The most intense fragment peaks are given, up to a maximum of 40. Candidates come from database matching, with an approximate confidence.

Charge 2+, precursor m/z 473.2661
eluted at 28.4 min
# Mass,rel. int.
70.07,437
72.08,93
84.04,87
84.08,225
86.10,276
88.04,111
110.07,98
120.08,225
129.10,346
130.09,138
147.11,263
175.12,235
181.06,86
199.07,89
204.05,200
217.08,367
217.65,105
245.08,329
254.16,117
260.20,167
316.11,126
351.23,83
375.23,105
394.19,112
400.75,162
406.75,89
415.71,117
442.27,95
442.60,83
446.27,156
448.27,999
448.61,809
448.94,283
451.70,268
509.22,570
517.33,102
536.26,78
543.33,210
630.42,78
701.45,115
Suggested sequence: DEALKELK
Reliability: 99%
Share of listed intensity explained: 35% | From protein: Angiomotin-like protein 1 (Amotl1, Q9D4H4) | Taxon: Mus musculus | Order not shown by the fragments: D1-E2, K5-E6
Labelled peaks: immonium E-18 at 84.04, immonium K-17 at 84.08, immonium L/I at 86.10, a1 at 88.04, y1-18 at 129.10, y1-17 at 130.09, y1 at 147.11, a2 at 217.08, b2 at 245.08, y2 at 260.20, b3 at 316.11, y6(2+) at 351.23, y7-18(2+) at 406.75, int. EALK at 442.27, y4 at 517.33, y5 at 630.42, y6 at 701.45

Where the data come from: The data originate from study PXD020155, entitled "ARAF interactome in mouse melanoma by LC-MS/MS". Sample origin: Mus musculus. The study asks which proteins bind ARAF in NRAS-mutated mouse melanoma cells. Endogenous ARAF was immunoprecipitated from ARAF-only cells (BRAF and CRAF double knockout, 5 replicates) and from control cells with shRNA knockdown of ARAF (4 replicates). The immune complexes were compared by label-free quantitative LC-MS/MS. Sample conditions: strain: NRAS-mutated mouse melanoma cells; material: cultured melanoma cells; medium: HAM F-12 with 10% fetal bovine serum; extract: anti-ARAF immunoprecipitation, on-bead tryptic digest. Peptides were generated by digestion with trypsin. Mass spectrometer: Q Exactive HF-X. Fragmentation method: HCD.